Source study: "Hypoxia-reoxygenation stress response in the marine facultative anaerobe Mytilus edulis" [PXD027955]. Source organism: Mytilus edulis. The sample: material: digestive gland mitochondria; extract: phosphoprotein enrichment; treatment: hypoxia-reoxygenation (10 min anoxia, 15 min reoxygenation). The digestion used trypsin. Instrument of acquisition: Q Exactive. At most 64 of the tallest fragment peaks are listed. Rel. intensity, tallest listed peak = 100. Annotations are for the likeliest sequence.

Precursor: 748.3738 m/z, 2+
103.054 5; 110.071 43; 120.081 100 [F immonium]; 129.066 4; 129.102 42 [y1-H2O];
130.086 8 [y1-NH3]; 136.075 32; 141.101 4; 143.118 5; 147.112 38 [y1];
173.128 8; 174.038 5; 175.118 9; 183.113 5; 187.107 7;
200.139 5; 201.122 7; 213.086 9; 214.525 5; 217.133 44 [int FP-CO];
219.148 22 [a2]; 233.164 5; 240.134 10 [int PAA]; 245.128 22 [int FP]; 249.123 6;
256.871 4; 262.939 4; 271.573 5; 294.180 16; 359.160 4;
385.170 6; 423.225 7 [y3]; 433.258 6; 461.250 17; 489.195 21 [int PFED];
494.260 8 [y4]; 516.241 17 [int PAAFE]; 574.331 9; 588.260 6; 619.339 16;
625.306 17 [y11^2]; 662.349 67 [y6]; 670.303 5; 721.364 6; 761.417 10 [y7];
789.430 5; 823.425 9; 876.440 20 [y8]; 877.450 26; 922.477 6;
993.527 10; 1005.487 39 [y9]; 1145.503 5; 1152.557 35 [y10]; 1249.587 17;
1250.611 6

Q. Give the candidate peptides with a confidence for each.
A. VFPFEDVPAAFEK
Est. probability: 0.98

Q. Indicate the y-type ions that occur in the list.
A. y1, y3, y4, y6, y7, y8, y9, y10 and y11.